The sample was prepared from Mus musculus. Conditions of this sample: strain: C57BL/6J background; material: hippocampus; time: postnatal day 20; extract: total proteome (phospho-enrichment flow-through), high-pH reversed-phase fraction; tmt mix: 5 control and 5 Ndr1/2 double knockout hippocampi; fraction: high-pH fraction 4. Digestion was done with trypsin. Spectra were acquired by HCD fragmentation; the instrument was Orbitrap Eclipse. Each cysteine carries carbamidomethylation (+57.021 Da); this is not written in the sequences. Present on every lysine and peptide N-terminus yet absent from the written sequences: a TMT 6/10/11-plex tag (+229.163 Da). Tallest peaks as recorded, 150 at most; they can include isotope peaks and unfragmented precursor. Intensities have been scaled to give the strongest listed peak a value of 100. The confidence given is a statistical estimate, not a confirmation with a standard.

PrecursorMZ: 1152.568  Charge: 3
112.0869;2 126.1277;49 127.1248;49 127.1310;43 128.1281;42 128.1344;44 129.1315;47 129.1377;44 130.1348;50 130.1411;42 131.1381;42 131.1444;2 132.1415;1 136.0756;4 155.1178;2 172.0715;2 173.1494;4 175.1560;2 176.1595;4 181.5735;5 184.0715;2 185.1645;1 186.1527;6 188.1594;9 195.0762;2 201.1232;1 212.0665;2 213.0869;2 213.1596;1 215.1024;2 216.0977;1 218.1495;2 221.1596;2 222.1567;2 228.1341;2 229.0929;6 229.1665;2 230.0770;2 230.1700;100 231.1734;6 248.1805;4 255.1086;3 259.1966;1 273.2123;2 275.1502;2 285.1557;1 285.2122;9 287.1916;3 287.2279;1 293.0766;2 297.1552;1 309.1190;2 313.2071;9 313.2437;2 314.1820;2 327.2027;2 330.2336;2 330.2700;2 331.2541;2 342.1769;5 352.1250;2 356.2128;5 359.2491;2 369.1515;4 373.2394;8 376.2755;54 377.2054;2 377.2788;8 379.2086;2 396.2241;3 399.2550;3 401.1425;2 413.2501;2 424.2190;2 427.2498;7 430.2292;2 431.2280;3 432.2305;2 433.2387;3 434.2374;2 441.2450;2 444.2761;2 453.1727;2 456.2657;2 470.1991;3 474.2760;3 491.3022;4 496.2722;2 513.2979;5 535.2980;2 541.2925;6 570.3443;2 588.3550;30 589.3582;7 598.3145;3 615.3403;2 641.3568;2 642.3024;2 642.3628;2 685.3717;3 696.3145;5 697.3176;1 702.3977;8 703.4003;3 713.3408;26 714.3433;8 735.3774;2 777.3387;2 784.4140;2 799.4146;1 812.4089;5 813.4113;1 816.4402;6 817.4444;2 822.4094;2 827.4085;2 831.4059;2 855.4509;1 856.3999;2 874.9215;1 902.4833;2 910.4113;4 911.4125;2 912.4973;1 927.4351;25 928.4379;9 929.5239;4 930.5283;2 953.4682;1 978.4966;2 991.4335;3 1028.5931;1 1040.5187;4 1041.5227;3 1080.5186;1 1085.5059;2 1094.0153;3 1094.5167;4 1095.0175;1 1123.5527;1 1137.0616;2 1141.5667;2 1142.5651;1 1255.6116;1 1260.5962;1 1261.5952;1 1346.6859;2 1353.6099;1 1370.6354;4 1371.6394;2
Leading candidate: M(+15.99)NNGDVDLTNDRYSM(+15.99)VGGNLVINNPDK
Chance of being right: 0.90
Also possible: none in contention
Modified residues: oxidation on M1 and oxidation on M15
Molecular formula: C138[13C]8H237N39[15N]2O51S2
Backbone bonds with an ion: 10 of 26
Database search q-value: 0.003
Source protein: Contactin-1 (Cntn1, P12960)
Protein's organism: Mus musculus
Measured neutral mass: 3454.682 Da
Order not fixed by the main ion series: N2-D5, V6-D7, L8-L20
Peak annotations:
| m/z | ion |
|---|---|
| 112.0869 | imm. R-NH3 |
| 126.1277 | reporter |
| 127.1248 | reporter |
| 127.1310 | reporter |
| 128.1281 | reporter |
| 128.1344 | reporter |
| 129.1315 | reporter |
| 129.1377 | reporter |
| 130.1348 | reporter |
| 130.1411 | reporter |
| 131.1381 | reporter |
| 131.1444 | reporter |
| 132.1415 | reporter 13C |
| 136.0756 | imm. Y |
| 229.0929 | int. GGN |
| 230.1700 | whole tag |
| 231.1734 | whole tag 13C |
| 285.1557 | int. GNL |
| 327.2027 | int. NLV |
| 342.1769 | int. INN |
| 359.2491 | y1-NH3 |
| 376.2755 | y1 |
| 377.2054 | b1 |
| 377.2788 | y1 13C |
| 401.1425 | int. NNGD |
| 427.2498 | b2-CH4SO |
| 441.2450 | int. VINN |
| 456.2657 | y6-H2O(2+) |
| 474.2760 | y2-NH3 |
| 491.3022 | y2 |
| 541.2925 | b3-CH4SO |
| 570.3443 | y3-H2O |
| 588.3550 | y3 |
| 589.3582 | y3 13C |
| 598.3145 | b4-CH4SO |
| 685.3717 | y4-NH3 |
| 702.3977 | y4 |
| 703.4003 | y4 13C |
| 713.3408 | b5-CH4SO |
| 714.3433 | b5-CH4SO 13C |
| 777.3387 | b5 |
| 799.4146 | y5-NH3 |
| 812.4089 | b6-CH4SO |
| 813.4113 | b6-CH4SO 13C |
| 816.4402 | y5 |
| 817.4444 | y5 13C |
| 912.4973 | y6-NH3 |
| 927.4351 | b7-CH4SO |
| 928.4379 | b7-CH4SO 13C |
| 929.5239 | y6 |
| 930.5283 | y6 13C |
| 991.4335 | b7 |
| 1028.5931 | y7 |
| 1040.5187 | b8-CH4SO |
| 1041.5227 | b8-CH4SO 13C |
| 1141.5667 | b9-CH4SO |
| 1142.5651 | b9-CH4SO 13C |
| 1255.6116 | b10-CH4SO |
| 1370.6354 | b11-CH4SO |
| 1371.6394 | b11-CH4SO 13C |